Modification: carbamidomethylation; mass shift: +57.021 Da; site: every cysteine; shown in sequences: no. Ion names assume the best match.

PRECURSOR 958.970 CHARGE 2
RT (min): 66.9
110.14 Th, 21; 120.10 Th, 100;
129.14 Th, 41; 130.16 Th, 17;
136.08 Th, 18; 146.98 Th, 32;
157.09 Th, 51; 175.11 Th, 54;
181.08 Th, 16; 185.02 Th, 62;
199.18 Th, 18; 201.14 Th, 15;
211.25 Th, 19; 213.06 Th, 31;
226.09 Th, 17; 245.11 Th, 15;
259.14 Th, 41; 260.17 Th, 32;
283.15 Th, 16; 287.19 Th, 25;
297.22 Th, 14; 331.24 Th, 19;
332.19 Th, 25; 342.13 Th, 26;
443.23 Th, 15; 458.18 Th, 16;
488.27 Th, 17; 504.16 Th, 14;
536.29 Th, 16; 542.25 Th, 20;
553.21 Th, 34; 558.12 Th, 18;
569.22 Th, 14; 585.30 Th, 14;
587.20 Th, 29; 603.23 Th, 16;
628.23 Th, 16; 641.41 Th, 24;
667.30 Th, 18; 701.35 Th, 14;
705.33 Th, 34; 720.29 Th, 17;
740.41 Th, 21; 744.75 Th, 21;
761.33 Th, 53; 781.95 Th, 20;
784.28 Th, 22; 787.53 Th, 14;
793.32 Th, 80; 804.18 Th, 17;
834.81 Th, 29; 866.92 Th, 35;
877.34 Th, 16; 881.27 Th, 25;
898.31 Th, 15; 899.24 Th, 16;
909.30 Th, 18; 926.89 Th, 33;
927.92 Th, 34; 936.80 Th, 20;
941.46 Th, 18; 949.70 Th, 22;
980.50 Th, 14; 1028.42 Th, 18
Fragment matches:
y1 +K: 146.98
y2 +L: 260.17
y3 +A: 331.24
y6 +VQM(ox): 705.33
y8 +HV: 941.46
y9 +S: 1028.42
y13 2+: 744.75
y14 2+ +P: 793.32
y15 2+ +F: 866.92
b2 +AL: 185.02
b3 +F: 332.19
y1-H2O: 129.14
a2: 157.09
H immonium: 110.14
F immonium: 120.10
Suggested sequence: ALFPDETDSHVVQM(ox)ALK
Match confidence: probable, 90%
Mods: oxidation on M14 | Molecular formula: C84H133N21O28S | Share of listed intensity explained: 36% | Backbone bonds with an ion: 9 of 16 | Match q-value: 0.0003 | Protein: Uncharacterized protein (SPN3US_0231, G5DEX4) | Position in protein: 33-49 | Precursor neutral mass: 1915.925 Da | Order not shown by the fragments: A1-L2, D5-D8, H10-V11, V12-M14

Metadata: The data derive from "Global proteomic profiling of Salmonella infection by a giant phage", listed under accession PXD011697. The sample was taken from Salmonella phage SPN3US. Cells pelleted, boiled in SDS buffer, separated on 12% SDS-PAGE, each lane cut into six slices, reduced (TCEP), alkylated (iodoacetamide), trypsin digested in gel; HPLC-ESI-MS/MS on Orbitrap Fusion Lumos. Sample conditions: material: cells; medium: M9CA medium with glucose. Proteolysis: trypsin. What were the spectra measured on? Orbitrap Fusion Lumos. Expect fragment mass errors of up to 0.5 m/z.